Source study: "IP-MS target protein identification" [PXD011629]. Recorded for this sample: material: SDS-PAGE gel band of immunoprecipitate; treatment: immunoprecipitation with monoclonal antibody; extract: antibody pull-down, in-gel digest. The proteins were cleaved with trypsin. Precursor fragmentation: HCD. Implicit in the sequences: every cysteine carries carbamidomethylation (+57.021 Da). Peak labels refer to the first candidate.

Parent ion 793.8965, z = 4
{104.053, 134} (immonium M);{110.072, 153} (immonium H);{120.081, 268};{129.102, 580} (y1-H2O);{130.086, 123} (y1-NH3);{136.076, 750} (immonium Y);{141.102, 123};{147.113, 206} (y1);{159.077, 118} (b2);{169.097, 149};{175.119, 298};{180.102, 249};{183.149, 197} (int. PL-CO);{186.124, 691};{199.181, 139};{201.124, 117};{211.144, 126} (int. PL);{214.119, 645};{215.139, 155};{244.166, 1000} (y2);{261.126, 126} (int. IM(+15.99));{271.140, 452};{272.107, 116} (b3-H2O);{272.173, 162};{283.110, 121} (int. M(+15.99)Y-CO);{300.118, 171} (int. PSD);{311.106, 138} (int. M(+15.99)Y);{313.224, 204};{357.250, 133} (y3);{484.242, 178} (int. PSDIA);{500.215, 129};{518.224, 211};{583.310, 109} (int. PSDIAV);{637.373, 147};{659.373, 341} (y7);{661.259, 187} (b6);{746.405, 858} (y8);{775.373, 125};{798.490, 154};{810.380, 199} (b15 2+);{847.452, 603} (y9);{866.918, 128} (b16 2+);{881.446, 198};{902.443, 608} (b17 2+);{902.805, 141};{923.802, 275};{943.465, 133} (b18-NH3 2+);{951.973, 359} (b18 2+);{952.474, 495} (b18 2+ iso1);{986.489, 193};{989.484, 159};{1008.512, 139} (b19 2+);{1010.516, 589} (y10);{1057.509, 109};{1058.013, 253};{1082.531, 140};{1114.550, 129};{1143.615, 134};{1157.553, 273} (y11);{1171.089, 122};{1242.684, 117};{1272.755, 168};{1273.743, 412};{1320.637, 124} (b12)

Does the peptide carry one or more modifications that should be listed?
Modified: yes (oxidation on M20).

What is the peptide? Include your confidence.
ASMENQPHSKPLPSDIAVIM(+15.99)YTSGSTGLPK (secure)

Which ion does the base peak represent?
The annotation at m/z 244.166 is y2, which stands for the last 2 residues (PK), charge 1+.

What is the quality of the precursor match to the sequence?
Since the calculated m/z is 793.8968, the error works out to -0.4 ppm.

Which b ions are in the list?
b2, b6, b12, b15, b16, b17, b18 and b19.

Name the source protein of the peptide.
Fatty acid CoA ligase Acsl3 (ACSL3, O95573, Homo sapiens), residues 266 to 295.